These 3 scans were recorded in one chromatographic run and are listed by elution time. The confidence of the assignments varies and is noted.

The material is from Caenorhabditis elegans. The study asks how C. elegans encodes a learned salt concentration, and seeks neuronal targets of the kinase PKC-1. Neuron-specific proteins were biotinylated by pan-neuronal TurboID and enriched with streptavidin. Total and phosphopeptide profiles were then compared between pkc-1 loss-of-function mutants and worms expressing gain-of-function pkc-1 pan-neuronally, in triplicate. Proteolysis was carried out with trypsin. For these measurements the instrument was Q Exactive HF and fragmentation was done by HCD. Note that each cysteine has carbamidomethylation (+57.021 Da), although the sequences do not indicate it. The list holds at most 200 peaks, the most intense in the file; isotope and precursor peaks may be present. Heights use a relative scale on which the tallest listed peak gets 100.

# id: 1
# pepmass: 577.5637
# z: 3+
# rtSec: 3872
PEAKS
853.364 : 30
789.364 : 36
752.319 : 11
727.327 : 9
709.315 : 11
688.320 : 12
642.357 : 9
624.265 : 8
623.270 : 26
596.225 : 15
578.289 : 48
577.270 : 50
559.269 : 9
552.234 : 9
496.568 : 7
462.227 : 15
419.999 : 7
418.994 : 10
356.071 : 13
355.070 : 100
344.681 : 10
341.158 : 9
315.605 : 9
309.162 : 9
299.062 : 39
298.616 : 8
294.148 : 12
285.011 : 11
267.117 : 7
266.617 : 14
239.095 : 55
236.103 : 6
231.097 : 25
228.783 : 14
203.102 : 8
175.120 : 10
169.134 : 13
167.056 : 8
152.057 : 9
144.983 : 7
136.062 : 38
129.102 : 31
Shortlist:
1. GS(+79.97)HGQM(+15.99)IATEAEEM(+15.99)K	near certain
Assignments: 294.148: y2 +M(+15.99)K, 552.234: y4 +EE, 623.270: y5 +A, 752.319: y6 +E, 853.364: y7 +T, 129.102: y1-H2O, 688.320: y6-CH4SO, 789.364: y7-CH4SO, 596.225: b6-H3PO4, 298.616: b6-H3PO4²⁺, 709.315: b7-H3PO4

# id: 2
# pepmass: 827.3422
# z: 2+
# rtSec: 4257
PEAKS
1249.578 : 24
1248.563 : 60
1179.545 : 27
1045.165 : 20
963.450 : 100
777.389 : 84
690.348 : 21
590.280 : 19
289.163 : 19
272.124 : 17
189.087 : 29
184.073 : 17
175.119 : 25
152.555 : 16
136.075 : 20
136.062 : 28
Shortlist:
1. TSTSS(+79.97)FGESSNSINR	likely
2. TST(+79.97)SSFGESSNSINR	long shot
3. TSTS(+79.97)SFGESSNSINR	long shot
Positional isomers that this scan does not fully resolve.
Assignments for the first candidate: 175.119: y1 +R, 289.163: y2 +N, 690.348: y6, 777.389: y7 +S, 963.450: y9 +GE, 189.087: b2 +TS, 1179.545: y11-H3PO4, 590.280: y11-H3PO4²⁺, 272.124: b3-H2O

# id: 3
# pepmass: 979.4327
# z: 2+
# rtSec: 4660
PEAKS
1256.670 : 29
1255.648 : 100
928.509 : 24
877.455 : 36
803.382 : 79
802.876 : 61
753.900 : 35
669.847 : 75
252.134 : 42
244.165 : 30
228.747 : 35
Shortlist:
1. S(+79.97)SVPAT(+79.97)PTESNLTTPAPK	toss-up
2. SS(+79.97)VPAT(+79.97)PTESNLTTPAPK	long shot
Positional isomers that this scan does not fully resolve.
Assignments for the first candidate: 244.165: y2 +PK, 928.509: y9, 1255.648: y12 +PTE, 802.876: y15²⁺ +PAT(+79.97), 669.847: y13-H3PO4²⁺, 753.900: y15-H3PO4²⁺, 803.382: y15²⁺+i